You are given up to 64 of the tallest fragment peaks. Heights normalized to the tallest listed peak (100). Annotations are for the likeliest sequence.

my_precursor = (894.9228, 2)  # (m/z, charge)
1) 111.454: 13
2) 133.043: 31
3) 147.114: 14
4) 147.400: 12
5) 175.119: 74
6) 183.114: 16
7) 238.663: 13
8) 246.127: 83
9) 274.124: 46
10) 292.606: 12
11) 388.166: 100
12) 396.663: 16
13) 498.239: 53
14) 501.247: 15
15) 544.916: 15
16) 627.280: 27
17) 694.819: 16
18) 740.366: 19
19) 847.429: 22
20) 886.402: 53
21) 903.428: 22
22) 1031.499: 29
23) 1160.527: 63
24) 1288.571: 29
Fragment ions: a1 at 133.043, y1 at 175.119, a2 at 246.127, b2 at 274.124, b3 at 388.166, y4 at 498.239, b4 at 501.247, y5 at 627.280, y6 at 740.366, b7 at 886.402, y7 at 903.428, y8 at 1031.499, y9 at 1160.527, y10 at 1288.571
Assignment: C[Carbamidomethyl]LNLQEQYLEAHDR
Est. probability: 99%
Modified residues: carbamidomethylation on C1
Chemical formula: C75H117N23O26S
Monoisotopic mass: 1787.8261 Da
Explained intensity: 81%
Bonds covered: 10 of 13
Source protein: Nuclear autoantigenic sperm protein (NASP, P49321)
Species: Homo sapiens
Precursor neutral mass: 1787.831 Da
Stretches of unproven order: C1-L2, A11-D13

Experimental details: Sampled organism(s): Homo sapiens. Recorded for this sample: material: colorectal tissue, microdissected cells (FFPE); clinical group: cancer. Fragmentation: HCD.